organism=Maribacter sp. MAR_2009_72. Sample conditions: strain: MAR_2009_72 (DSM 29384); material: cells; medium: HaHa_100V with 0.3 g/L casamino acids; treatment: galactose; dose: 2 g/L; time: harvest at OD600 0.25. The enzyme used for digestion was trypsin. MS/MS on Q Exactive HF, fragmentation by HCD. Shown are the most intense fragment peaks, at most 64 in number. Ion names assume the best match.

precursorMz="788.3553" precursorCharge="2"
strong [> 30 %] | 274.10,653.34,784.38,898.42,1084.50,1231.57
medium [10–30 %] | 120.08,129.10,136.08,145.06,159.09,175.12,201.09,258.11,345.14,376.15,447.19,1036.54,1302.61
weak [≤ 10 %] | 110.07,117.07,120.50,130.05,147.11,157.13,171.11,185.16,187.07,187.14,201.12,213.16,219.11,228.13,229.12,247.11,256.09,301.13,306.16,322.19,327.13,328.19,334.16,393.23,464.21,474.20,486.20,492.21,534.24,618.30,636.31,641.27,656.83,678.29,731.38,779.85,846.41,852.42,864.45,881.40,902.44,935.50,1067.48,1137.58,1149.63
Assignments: a2 117.07 | Imm-F 120.08 | Imm-Y 136.08 | b2 145.06 | Imm-W 159.09 | y1 175.12 | int(GE) 187.07 | int(EA) 201.09 | int(AF) 219.11 | b3-18 256.09 | int(GEA) 258.11 | b3 274.10 | int(WN) 301.13 | y2 322.19 | b4-18 327.13 | int(FW) 334.16 | b4 345.14 | y3 393.23 | a5 464.21 | b5-18 474.20 | b5 492.21 | y8-17^2+ 534.24 | y5-17 636.31 | y5 653.34 | b6 678.29 | precursor-17^2+ 779.85 | y6 784.38 | y7-17 881.40 | y7 898.42 | y8-17 1067.48 | y8 1084.50 | y9 1231.57 | y10 1302.61
Putative peptide: SGEAFWNMPYAFR, near certain, 99%
Theoretical neutral mass: 1574.6976 Da; Precursor mass error: -1.0 ppm; Explained intensity: 77%; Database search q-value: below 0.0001; Observed mass: 1574.696 Da; Stretches of unproven order: S1-G2, P9-Y10